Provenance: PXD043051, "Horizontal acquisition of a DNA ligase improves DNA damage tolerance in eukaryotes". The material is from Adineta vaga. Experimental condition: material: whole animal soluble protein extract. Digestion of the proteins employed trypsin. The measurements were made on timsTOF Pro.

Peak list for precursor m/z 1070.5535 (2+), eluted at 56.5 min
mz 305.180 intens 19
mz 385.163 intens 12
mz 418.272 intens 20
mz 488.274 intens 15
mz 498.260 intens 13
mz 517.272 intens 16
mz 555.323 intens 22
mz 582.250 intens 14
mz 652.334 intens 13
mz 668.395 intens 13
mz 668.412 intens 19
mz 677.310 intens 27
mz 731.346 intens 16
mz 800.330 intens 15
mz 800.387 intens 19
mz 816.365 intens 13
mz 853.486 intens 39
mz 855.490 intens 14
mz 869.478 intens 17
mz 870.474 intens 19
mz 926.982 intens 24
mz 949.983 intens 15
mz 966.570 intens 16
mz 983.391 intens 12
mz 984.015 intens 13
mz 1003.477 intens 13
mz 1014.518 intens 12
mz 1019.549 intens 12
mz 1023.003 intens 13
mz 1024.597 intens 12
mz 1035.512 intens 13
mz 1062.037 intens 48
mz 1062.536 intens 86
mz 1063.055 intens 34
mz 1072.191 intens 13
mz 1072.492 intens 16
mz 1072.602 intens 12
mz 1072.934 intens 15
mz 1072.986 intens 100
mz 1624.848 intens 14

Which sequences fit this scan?
SSIDINTSNANGLNALHLASK
Estimated confidence: secure

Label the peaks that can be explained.
305.180 y3, 418.272 y4, 555.323 y5, 668.412 y6, 853.486 y8, 966.570 y9, 1624.848 y16, 869.478 y17²⁺, 926.982 y18²⁺, 731.346 b7, 1003.477 b10, 498.260 b5-H2O, 800.387 b8-H2O, 1062.037 p-NH3²⁺, 1062.536 p-NH3²⁺ 13C

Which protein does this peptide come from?
Ankyrin (IZO911_LOCUS13679, A0A814BCZ8, Adineta steineri), residues 35 to 55; number of other genes with the same peptide: 16.

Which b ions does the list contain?
b7 and b10.

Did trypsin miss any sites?
Zero missed sites.

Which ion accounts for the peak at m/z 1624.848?
What appears at m/z 1624.848 is y16, namely the last 16 residues (NTSNANGLNALHLASK), charge 1+.